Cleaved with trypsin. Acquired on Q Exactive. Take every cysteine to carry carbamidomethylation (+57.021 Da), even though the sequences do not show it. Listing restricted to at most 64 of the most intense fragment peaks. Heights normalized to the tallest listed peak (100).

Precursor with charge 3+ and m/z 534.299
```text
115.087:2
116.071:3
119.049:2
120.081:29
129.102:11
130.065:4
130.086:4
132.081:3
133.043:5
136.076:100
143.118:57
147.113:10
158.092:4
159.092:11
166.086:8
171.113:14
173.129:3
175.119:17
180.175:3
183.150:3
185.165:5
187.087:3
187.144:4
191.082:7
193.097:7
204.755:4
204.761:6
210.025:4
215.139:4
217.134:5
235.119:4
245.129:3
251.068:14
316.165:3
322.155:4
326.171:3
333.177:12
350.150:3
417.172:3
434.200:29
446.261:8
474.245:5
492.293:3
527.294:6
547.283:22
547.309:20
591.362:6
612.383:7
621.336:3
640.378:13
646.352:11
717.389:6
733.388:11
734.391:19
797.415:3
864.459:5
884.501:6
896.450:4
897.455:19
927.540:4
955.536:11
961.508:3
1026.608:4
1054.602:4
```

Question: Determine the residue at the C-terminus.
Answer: Arginine, symbol R.

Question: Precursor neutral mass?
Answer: The m/z less the proton mass (1.00728), all multiplied by 3, is 1599.875 Da.

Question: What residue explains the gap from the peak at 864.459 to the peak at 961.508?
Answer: The gap comes to 97.049. The residue that fits is proline (P), residue mass 97.053.

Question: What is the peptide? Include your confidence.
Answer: IREQLPFAVIGSDR
Chance of being right: 99%

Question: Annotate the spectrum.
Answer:
  120.08 imm F
  158.09 y1-NH3
  175.12 y1
  316.17 internal PFA
  417.17 y4-NH3
  434.20 y4
  527.29 b4
  547.28 y5
  612.38 a5
  640.38 b5
  646.35 y6
  717.39 y7
  864.46 y8
  884.50 b7
  927.54 a8
  955.54 b8
  961.51 y9
  1026.61 a9
  1054.60 b9
Probably co-isolated: GLYWTLGEK [z=2] - y1 147.11, b2 171.11, y3 333.18, y4 446.26, y5 547.31, y6 733.39, b6 734.39, y7 896.45